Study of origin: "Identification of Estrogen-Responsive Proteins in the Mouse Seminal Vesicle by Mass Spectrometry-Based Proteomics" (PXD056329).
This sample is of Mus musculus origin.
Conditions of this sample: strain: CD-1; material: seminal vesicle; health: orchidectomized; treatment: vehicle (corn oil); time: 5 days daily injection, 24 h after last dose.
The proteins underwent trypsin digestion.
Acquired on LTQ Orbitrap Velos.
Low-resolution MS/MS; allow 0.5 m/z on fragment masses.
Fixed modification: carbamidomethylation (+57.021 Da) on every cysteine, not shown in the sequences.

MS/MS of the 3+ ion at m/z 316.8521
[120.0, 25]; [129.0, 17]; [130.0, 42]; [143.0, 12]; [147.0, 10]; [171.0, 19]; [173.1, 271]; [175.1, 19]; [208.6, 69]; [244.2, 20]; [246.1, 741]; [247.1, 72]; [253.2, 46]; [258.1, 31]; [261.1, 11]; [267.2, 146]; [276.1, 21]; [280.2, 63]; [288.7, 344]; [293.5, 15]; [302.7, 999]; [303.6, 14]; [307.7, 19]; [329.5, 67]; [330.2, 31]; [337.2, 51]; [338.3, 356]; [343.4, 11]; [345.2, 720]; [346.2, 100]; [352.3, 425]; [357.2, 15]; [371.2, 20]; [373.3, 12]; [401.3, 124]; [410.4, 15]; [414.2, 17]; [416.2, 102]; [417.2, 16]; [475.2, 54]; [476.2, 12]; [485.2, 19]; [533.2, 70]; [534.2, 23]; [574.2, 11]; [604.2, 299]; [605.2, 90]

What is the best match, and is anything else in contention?
AWFKAVAR
Est. probability: 0.90
Other contenders: TKRM[Oxidation]AVAR - 0.10
Another sequence also explains some of the peaks.

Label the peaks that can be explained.
246.1 → y2 +AR
345.2 → y3 +V
173.1 → y3²⁺
416.2 → y4 +A
208.6 → y4²⁺
258.1 → b2 +AW
533.2 → b4 +FK
267.2 → b4²⁺
604.2 → b5 +A
302.7 → b5²⁺
352.3 → b6²⁺ +V
120.0 → immonium F
417.2 → y4 isotope
534.2 → b4 isotope
605.2 → b5 isotope

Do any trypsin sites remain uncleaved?
1 skipped, after K4.

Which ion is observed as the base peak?
Peak at m/z 302.7, assigned b5²⁺: the first 5 residues (AWFKA), charge 2+.

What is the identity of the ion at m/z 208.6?
Peak at m/z 208.6, assigned y4²⁺: the last 4 residues (AVAR), charge 2+.